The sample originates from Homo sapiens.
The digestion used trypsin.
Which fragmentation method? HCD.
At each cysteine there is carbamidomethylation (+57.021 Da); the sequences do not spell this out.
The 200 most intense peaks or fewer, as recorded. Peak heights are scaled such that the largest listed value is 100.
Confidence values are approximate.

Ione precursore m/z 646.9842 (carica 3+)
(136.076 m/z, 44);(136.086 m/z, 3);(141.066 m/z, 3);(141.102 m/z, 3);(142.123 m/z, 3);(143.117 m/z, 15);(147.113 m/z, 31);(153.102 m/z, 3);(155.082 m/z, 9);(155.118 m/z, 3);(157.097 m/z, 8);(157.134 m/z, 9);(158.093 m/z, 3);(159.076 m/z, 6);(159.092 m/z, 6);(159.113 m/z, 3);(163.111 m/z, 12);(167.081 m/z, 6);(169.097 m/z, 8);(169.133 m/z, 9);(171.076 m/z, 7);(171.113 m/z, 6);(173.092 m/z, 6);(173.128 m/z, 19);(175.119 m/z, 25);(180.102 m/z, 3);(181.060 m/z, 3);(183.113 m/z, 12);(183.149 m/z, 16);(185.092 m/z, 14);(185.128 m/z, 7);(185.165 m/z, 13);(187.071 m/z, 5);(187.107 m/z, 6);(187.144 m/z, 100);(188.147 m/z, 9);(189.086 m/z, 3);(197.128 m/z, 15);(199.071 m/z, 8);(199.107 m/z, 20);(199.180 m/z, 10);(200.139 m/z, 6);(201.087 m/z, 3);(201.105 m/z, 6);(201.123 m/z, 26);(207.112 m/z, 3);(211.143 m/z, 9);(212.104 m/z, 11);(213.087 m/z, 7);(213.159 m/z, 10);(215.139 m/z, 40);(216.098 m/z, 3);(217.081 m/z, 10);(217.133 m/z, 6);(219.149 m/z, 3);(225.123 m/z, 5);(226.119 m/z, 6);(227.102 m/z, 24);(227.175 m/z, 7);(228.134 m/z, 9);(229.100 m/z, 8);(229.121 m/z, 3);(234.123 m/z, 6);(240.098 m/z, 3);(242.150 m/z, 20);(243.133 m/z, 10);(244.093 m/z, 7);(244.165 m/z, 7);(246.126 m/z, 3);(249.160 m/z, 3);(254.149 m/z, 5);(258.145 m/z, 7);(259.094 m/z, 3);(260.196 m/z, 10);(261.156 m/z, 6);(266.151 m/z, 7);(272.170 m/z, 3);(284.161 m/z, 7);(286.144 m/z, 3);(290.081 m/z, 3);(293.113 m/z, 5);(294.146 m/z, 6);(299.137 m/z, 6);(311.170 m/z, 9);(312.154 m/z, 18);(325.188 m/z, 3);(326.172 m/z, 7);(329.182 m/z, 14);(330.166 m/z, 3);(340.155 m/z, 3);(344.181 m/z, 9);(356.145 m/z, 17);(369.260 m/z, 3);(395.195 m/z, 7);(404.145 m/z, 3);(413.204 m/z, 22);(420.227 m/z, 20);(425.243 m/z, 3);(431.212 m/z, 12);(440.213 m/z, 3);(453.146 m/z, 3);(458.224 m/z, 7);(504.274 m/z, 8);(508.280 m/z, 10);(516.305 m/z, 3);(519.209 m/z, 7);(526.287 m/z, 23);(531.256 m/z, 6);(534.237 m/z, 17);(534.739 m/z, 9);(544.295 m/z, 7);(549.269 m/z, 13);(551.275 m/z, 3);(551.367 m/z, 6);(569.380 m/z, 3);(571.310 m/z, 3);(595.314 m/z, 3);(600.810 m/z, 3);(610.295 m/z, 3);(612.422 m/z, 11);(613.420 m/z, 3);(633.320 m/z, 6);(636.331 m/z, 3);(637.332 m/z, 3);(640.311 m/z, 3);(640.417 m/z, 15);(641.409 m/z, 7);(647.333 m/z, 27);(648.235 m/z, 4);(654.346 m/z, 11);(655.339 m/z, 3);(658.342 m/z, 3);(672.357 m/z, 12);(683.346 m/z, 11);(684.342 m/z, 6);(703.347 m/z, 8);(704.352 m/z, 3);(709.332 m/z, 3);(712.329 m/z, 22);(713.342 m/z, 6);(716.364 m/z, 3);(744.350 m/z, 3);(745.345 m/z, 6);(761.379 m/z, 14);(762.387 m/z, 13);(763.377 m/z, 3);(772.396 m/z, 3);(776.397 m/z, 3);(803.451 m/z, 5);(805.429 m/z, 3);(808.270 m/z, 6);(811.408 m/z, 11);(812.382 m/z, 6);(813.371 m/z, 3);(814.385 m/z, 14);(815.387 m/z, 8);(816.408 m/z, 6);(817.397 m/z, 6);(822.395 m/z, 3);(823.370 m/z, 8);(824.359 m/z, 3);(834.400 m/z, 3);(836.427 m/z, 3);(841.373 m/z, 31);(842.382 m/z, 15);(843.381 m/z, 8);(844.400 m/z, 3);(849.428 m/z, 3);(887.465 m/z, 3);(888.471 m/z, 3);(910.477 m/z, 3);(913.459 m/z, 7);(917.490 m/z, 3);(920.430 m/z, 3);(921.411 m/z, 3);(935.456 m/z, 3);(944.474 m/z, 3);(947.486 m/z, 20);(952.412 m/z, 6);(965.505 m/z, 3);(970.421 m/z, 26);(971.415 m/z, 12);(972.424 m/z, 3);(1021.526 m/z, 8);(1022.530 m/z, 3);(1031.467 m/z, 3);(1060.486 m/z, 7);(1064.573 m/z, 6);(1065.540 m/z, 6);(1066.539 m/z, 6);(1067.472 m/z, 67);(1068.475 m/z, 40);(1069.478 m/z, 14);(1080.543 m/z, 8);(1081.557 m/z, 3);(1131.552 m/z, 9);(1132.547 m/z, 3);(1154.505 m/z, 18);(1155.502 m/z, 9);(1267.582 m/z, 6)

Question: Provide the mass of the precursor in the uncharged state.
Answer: With 1.00728 as the proton mass, (m/z − 1.00728) × 3 = 1937.931 Da.

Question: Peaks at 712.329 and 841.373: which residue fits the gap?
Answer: Peak-to-peak difference 129.044; matches glutamate (E), residue mass 129.043.

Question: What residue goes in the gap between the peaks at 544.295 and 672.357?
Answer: Here the gap is 128.062, a match for glutamine (Q) with its residue mass of 128.059.

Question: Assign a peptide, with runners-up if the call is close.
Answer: TIESIQLSPEEYECLK [confident]

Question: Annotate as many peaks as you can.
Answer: 187.144 (a2); 1067.472 (y8); 136.076 (immonium Y); 1068.475 (y8 M+1); 215.139 (b2); 147.113 (y1); 841.373 (y6); 201.123 (int SI); 970.421 (y7); 227.102 (int PE); 526.287 (b5-H2O); 413.204 (b4-H2O); 712.329 (y5); 242.150 (int IQ); 199.107 (int PE-CO); 420.227 (y3); 173.128 (int SI-CO); 312.154 (int IES-H2O); 1154.505 (y9); 534.237 (y8(2+)); 356.145 (int PEE); 842.382 (y6 M+1); 197.128 (b2-H2O); 1069.478 (y8 M+2); 185.092 (int SP); 329.182 (int SIQ); 549.269 (y4); 672.357 (b6); 431.212 (b4); 183.113 (int SI-H2O); 654.346 (b6-H2O); 260.196 (y2); 217.081 (int ES); 243.133 (int IE); 1155.502 (y9 M+1); 311.170 (int SIQ-H2O); 188.147 (a2 M+1); 344.181 (b3); 534.739 (y8(2+) M+1); 843.381 (y6 M+2); 823.370 (y6-H2O); 199.071 (int ES-H2O); 1080.543 (b10-H2O); 157.097 (int SP-CO); 519.209 (int PEEY); 458.224 (int ESIQ); 544.295 (b5); 326.172 (b3-H2O); 952.412 (y7-H2O); 1267.582 (y10); 531.256 (y4-H2O); 167.081 (int SP-H2O); 293.113 (int EY); 225.123 (int IE-H2O); 259.094 (int EE); 189.086 (int ES-CO); 453.146 (int YEC); 516.305 (a5); 290.081 (int EC); 824.359 (y6-NH3); 330.166 (int IES)

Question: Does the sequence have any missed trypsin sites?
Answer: None present.